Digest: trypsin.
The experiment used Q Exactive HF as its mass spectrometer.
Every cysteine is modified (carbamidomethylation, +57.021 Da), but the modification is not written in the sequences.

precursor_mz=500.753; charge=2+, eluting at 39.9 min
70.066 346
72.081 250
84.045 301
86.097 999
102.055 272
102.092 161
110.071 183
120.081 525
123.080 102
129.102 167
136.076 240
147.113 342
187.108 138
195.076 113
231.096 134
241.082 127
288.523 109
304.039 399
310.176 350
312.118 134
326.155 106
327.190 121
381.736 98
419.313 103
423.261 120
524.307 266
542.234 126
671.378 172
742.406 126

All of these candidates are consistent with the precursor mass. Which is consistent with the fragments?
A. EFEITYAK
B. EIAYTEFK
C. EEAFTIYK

C, that is, EEAFTIYK.

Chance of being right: 0.99
Peak annotations:
ion	m/z
y1	147.113
y2	310.176
y3	423.261
y4	524.307
y5	671.378
y6	742.406
y1-H2O	129.102
y5-H2O 2+	327.190
b2-H2O	241.082
b3-H2O	312.118
a1	102.055
a2	231.096
imm. E-H2O	84.045
imm. L/I	86.097
imm. F	120.081
imm. Y	136.076